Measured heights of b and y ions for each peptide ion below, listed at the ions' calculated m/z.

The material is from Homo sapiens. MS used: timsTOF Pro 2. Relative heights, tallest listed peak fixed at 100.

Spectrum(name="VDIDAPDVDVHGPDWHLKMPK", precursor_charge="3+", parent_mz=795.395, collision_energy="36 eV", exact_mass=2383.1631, mz_array=np.array([971.486, 1028.999, 935.967, 443.214, 514.251, 1085.541, 887.441, 722.880, 723.331, 604.816, 328.187, 1143.055, 503.301, 616.385, 1039.494, 673.345, 1208.625, 939.523, 829.927, 244.166, 780.393, 1176.553, 940.426, 375.206, 825.399, 1071.010, 941.442, 1233.575, 726.330]), intensity_array=np.array([100, 95, 85, 78, 72, 71, 65, 53, 46, 42, 36, 35, 34, 34, 31, 31, 28, 27, 26, 23, 23, 22, 20, 17, 17, 16, 10, 5, 4]), assignment=["y17(2+)", "y18(2+)", "y16(2+)", "b4", "b5", "y19(2+)", "y15(2+)", "y12(2+)", "b14(2+)", "y10(2+)", "b3", "y20(2+)", "y4", "y5", "b10", "y11(2+)", "y10", "y7", "y14(2+)", "y2", "y13(2+)", "b11", "b9", "y3", "b8", "b19(2+)", "b17(2+)", "b12", "b7"])

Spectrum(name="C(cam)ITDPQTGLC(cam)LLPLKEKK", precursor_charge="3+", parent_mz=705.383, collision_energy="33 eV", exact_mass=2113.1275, mz_array=np.array([564.844, 921.014, 870.490, 977.556, 649.897, 274.122, 812.976, 742.482, 968.650, 375.170, 490.197, 700.421, 873.377, 371.745, 715.308, 984.518, 404.250, 532.345, 1259.576, 816.356, 855.566, 1128.681, 986.461, 764.450, 920.471, 645.429, 1146.492, 1241.765]), intensity_array=np.array([100, 84, 81, 80, 65, 62, 61, 52, 52, 48, 48, 45, 45, 44, 37, 35, 33, 33, 31, 30, 30, 29, 24, 23, 22, 20, 11, 10]), assignment=["y9(2+)", "y16(2+)", "y15(2+)", "y17(2+)", "y11(2+)", "b2", "y14(2+)", "y6", "y8", "b3", "b4", "y12(2+)", "b8", "y6(2+)", "b6", "b17(2+)", "y3", "y4", "b11", "b7", "y7", "y9", "b9", "y13(2+)", "b16(2+)", "y5", "b10", "y10"])

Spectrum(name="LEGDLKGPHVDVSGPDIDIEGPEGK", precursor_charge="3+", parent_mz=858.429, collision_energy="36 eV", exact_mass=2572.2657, mz_array=np.array([865.441, 674.349, 630.833, 729.378, 523.785, 1166.077, 585.288, 702.859, 957.489, 243.134, 487.251, 844.405, 1226.590, 808.899, 581.299, 1169.568, 1260.658, 1313.622, 1527.717]), intensity_array=np.array([100, 81, 72, 52, 49, 49, 48, 48, 48, 44, 44, 44, 44, 34, 33, 27, 25, 17, 7]), assignment=["b17(2+)", "b13(2+)", "b12(2+)", "y7", "b10(2+)", "y23(2+)", "y11(2+)", "b14(2+)", "y9", "b2", "y5", "y8", "y12", "b16(2+)", "b11(2+)", "y11", "b12", "y13", "y15"])

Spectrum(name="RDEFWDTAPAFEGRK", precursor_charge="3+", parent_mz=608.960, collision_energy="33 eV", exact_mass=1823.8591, mz_array=np.array([804.436, 354.195, 734.326, 849.353, 636.346, 367.666, 548.246, 707.383, 950.400, 402.722, 438.240, 360.235, 475.704, 1021.437, 976.521, 1189.527, 1091.548, 875.473, 489.278]), intensity_array=np.array([100, 87, 84, 81, 70, 66, 64, 64, 60, 57, 52, 52, 51, 51, 46, 44, 22, 12, 5]), assignment=["y7", "y6(2+)", "b5", "b6", "y5", "b5(2+)", "b4", "y6", "b7", "y7(2+)", "y8(2+)", "y3", "b7(2+)", "b8", "y9", "b10", "y10", "y8", "y4"])

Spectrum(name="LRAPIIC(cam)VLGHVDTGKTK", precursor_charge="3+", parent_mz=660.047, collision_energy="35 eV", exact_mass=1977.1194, mz_array=np.array([664.450, 649.352, 551.366, 534.325, 916.514, 1093.655, 443.243, 819.456, 722.908, 923.549, 657.845, 885.479, 615.861, 942.500, 341.230, 1055.584]), intensity_array=np.array([100, 97, 96, 91, 78, 71, 70, 64, 60, 59, 51, 49, 46, 45, 29, 21]), assignment=["b6", "y6", "b5", "y5", "b17(2+)", "b10", "y8(2+)", "y15(2+)", "b13(2+)", "b8", "y12(2+)", "y8", "b11(2+)", "y9", "b3", "y10"])

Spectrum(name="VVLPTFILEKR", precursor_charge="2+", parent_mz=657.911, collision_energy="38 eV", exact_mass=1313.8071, mz_array=np.array([1003.594, 805.493, 199.144, 906.541, 658.425, 303.214, 409.281, 1116.678, 312.228, 432.257, 1215.746, 545.341]), intensity_array=np.array([100, 71, 53, 52, 48, 48, 47, 39, 39, 39, 26, 22]), assignment=["y8", "y6", "b2", "y7", "y5", "y2", "b4", "y9", "b3", "y3", "y10", "y4"])

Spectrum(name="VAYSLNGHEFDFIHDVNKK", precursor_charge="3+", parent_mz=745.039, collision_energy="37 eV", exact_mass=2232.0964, mz_array=np.array([906.955, 850.413, 500.782, 631.830, 740.405, 1067.521, 696.351, 275.208, 370.706, 764.881, 705.357, 1032.003, 793.392, 603.346, 617.280, 334.176, 648.335, 389.251, 873.400, 488.319, 950.471, 971.458, 1044.003, 1000.557, 842.416, 1380.622, 534.292, 421.208, 853.489, 1233.553, 1115.584]), intensity_array=np.array([100, 73, 67, 63, 61, 61, 56, 56, 54, 52, 49, 48, 46, 44, 42, 38, 37, 37, 37, 33, 33, 33, 31, 31, 26, 20, 19, 16, 15, 7, 6]), assignment=["y15(2+)", "y14(2+)", "y8(2+)", "y10(2+)", "y6", "y18(2+)", "y11(2+)", "y2", "y6(2+)", "y12(2+)", "b7", "y17(2+)", "y13(2+)", "y5", "b11(2+)", "b3", "b6", "y3", "b15(2+)", "y4", "y16(2+)", "b9", "b18(2+)", "y8", "b8", "b12", "b5", "b4", "y7", "b11", "y9"])

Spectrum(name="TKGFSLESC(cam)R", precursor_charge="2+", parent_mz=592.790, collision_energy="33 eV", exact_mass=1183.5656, mz_array=np.array([955.430, 551.224, 751.340, 1083.525, 287.171, 434.240, 521.272, 850.430, 1010.461, 898.409, 230.150, 422.182, 664.308]), intensity_array=np.array([100, 83, 49, 46, 44, 43, 37, 37, 33, 30, 28, 25, 22]), assignment=["y8", "y4", "y6", "y9", "b3", "b4", "b5", "b8", "b9", "y7", "b2", "y3", "y5"])